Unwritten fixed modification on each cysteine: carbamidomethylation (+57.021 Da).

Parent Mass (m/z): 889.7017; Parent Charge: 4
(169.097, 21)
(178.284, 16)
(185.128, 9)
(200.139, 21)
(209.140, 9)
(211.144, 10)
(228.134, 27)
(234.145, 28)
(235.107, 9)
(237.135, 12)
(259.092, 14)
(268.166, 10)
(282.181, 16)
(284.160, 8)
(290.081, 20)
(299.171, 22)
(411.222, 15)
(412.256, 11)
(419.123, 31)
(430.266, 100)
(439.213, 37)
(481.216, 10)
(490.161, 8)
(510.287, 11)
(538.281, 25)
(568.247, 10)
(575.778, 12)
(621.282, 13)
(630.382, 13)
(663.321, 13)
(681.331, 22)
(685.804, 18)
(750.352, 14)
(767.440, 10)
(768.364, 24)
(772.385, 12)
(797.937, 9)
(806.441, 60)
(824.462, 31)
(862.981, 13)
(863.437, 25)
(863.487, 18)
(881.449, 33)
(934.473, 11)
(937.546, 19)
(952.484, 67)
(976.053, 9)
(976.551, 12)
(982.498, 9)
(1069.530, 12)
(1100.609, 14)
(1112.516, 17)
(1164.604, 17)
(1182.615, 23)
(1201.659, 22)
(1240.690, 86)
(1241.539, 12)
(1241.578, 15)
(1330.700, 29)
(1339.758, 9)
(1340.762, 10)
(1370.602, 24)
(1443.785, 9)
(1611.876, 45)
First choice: AGASGHSISLACEEYALNLPAIETYIGHSIPVSK, very strong, 99%
Modified residues: only the fixed ones
Error: +1.7 ppm
Bonds covered: 22 of 33
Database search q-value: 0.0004
Protein match: ATP-dependent RNA helicase RhlB (rhlB, P0A8J8)
Observed mass: 3554.778 Da
Matched peaks: 169.097: int. PA, 185.128: int. LA, 200.139: int. LN-CO, 211.144: int. LP, 228.134: int. LN, 234.145: y2, 235.107: int. YA, 259.092: int. EE, 282.181: int. LPA, 284.160: int. PVS, 290.081: int. CE, 299.171: int. ALN, 411.222: int. PAIE, 412.256: y4-H2O, 419.123: int. CEE, 430.266: y4, 481.216: b6, 490.161: int. ACEE, 568.247: b7, 621.282: b13^2, 630.382: y6, 663.321: b8-H2O, 681.331: b8, 685.804: b14^2, 750.352: b9-H2O, 767.440: y7, 768.364: b9, 806.441: y15^2, 824.462: y8, 862.981: y16^2, 863.437: b10-H2O, 863.487: y16^2 13C, 881.449: b10, 934.473: b11-H2O, 937.546: y9, 952.484: b11, 976.551: y18^2, 1100.609: y10, 1112.516: b12, 1201.659: y11, 1330.700: y12, 1370.602: b14, 1443.785: y13, 1611.876: y15

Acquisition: The biological material was derived from Escherichia coli. The sample: run type: fraction series; strain: K12; material: affinity pull-down eluate from cell lysate; genotype: SPA-tagged nusG; treatment: anti-FLAG pull-down, bait NusG; extract: sulfo-SDA crosslinked tryptic peptides, peptide size exclusion fraction; fraction: SEC fraction 06. Proteins were digested with trypsin. MS instrument: Orbitrap Fusion Lumos.